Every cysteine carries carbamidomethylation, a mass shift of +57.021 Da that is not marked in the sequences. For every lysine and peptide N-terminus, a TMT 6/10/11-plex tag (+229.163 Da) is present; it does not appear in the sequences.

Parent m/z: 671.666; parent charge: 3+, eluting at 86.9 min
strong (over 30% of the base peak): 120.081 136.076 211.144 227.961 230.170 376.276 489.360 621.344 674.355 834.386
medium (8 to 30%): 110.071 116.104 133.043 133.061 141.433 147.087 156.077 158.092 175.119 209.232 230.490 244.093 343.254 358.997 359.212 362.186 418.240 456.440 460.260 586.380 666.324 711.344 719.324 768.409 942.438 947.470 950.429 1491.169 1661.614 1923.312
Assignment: ETVDCLVQEYEAATR (high, 99%)
Modifications: only the fixed ones; Elemental formula: C82[13C]4H138N21[15N]O31S; Explained intensity: 34%; Backbone bonds with an ion: 7 of 14; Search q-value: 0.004; Observed mass: 2011.976 Da
Labelled peaks:
m/z 133.043: imm C(cam)
m/z 136.076: imm Y
m/z 158.092: y1-NH3
m/z 175.119: y1
m/z 230.170: intact tag
m/z 359.212: b1
m/z 418.240: y4
m/z 460.260: b2
m/z 674.355: b4
m/z 719.324: y12-NH3^2
m/z 834.386: b5
m/z 947.470: b6
m/z 950.429: y8-NH3

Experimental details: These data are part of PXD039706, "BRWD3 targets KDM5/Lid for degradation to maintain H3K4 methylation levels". The biological material was derived from Drosophila melanogaster. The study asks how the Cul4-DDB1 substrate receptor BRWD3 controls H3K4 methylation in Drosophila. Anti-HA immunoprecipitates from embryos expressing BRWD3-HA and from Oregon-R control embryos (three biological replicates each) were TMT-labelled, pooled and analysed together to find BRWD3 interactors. The enzyme used for digestion was trypsin. Note that the data were acquired on Orbitrap Fusion with HCD fragmentation.